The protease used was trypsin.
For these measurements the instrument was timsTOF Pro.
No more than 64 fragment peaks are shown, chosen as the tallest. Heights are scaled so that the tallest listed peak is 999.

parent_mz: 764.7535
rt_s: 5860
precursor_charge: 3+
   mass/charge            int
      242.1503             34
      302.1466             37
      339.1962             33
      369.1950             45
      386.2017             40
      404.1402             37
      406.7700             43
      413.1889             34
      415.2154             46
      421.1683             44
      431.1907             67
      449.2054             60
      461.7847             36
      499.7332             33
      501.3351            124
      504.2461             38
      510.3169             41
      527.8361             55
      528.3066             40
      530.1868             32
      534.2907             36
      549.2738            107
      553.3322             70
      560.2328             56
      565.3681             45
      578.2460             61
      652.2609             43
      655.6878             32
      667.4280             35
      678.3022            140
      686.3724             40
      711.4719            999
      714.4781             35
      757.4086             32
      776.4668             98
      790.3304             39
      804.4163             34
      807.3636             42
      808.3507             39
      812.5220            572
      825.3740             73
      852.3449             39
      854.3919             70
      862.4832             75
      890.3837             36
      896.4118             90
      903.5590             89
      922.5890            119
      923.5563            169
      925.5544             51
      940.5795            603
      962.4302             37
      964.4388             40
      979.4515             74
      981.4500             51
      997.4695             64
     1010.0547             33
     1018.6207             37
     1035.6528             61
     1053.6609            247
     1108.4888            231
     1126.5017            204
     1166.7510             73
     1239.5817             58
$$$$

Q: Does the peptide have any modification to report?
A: No, nothing to report.

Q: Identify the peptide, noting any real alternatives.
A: GSLQYEFATEILQTPIQLIK
Probability correct: 0.99

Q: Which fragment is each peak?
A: 242.1503 int LQ; 386.2017 b4; 406.7700 y7++; 415.2154 int ATEI; 421.1683 int QYE; 461.7847 y8-H2O++; 501.3351 y4; 549.2738 b5; 565.3681 int PIQLI; 678.3022 b6; 711.4719 y6; 807.3636 b7-H2O; 808.3507 b7-NH3; 812.5220 y7; 825.3740 b7; 896.4118 b8; 923.5563 y8-NH3; 940.5795 y8; 979.4515 b9-H2O; 997.4695 b9; 1035.6528 y9-H2O; 1053.6609 y9; 1108.4888 b10-H2O; 1126.5017 b10; 1166.7510 y10; 1239.5817 b11

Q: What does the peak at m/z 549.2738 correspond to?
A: The peak at m/z 549.2738 is the ion b5, which here means the first 5 residues (GSLQY), charge 1+.

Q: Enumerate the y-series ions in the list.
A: y4, y6, y7, y8, y9 and y10.

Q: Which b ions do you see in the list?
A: b4, b5, b6, b7, b8, b9, b10 and b11.

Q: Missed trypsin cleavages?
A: No site was missed.